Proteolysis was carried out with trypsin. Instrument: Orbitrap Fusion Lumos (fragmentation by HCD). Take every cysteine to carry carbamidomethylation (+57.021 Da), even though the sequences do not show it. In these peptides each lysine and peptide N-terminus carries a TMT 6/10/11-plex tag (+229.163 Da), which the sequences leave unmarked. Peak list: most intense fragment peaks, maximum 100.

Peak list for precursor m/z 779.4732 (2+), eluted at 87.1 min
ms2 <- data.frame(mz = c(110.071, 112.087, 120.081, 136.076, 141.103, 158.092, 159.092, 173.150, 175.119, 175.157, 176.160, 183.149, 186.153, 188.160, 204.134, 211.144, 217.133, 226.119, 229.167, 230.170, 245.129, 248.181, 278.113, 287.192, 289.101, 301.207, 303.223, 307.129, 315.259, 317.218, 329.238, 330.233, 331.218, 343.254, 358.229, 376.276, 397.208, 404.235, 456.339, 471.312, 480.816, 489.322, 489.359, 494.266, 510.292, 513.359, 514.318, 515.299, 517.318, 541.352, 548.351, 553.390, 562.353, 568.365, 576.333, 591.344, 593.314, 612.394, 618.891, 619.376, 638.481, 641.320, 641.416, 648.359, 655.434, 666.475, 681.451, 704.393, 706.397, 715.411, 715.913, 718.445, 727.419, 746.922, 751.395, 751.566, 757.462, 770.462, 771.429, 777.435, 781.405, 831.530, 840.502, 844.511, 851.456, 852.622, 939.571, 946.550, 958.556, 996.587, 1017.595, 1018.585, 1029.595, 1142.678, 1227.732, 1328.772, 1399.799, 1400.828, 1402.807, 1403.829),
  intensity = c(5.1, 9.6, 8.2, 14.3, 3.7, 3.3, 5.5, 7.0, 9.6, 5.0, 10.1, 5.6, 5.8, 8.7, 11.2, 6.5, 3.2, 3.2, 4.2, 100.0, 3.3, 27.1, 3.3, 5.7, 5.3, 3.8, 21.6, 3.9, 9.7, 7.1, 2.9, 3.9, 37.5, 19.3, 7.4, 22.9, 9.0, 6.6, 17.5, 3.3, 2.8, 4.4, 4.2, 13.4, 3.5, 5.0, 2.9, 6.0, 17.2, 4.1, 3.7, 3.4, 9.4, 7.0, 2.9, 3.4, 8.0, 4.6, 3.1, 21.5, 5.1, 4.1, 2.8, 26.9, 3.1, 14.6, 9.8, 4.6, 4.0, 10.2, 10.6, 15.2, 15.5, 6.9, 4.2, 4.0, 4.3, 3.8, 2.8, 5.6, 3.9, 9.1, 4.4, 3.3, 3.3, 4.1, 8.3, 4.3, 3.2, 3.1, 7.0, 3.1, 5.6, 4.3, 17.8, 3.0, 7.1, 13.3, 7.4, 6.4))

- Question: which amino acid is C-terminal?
  K, lysine.

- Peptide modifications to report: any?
  Yes. Reportable: deamidation on N5.

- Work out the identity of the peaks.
  159.092 (imm W) | 230.170 (whole tag) | 303.223 (a1) | 331.218 (b1) | 376.276 (y1) | 397.208 (int(PLAN[+0.9840])) | 510.292 (int(PLAN[+0.9840]I)) | 513.359 (a3) | 541.352 (b3) | 562.353 (y2) | 612.394 (b4) | 619.376 (y3) | 718.445 (y4) | 727.419 (b5) | 770.462 (prec-H2O++) | 831.530 (y5) | 840.502 (b6) | 939.571 (b7) | 946.550 (y6) | 996.587 (b8) | 1017.595 (y7) | 1018.585 (y7 isotope) | 1227.732 (y9)

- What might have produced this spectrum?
  TPLAN[+0.9840]IVGWK (very high)